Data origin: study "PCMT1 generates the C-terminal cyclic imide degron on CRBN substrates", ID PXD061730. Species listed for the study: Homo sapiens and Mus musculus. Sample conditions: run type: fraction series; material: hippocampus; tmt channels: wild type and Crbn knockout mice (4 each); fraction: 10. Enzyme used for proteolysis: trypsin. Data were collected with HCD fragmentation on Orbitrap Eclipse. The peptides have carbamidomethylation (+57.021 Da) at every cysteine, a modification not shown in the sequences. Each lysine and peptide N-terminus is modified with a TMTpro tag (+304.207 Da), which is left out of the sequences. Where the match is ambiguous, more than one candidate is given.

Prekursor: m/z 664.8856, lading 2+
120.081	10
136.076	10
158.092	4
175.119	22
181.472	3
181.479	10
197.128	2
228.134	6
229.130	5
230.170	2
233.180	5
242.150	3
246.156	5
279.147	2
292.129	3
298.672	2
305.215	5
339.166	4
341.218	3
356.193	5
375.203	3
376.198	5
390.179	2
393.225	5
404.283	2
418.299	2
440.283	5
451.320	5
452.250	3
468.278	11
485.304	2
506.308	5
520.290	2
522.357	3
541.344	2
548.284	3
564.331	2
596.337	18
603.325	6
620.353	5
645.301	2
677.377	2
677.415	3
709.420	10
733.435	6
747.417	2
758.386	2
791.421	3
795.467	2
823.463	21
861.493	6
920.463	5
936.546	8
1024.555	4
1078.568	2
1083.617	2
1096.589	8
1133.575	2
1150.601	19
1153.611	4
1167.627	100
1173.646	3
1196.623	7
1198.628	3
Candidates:
1. YQLNLFAR (prob. 0.99)
Monoisotopic mass: 1327.7573 Da | Precursor error: -0.5 ppm | Intensity explained: 43% | Bond coverage: 7 of 7 | Neutral mass: 1327.757 Da | Order not shown by the fragments: none
Fragment ions: 120.081 F immonium, 136.076 Y immonium, 158.092 y1-NH3, 175.119 y1, 229.130 y2-NH3, 246.156 y2, 305.215 cleaved tag, 341.218 LNL internal, 356.193 QLN internal, 375.203 NLF internal, 376.198 y3-NH3, 393.225 y3, 440.283 a1, 468.278 b1, 506.308 y4, 596.337 b2, 603.325 y5-NH3, 620.353 y5, 709.420 b3, 733.435 y6, 795.467 a4, 823.463 b4, 861.493 y7, 936.546 b5, 1083.617 b6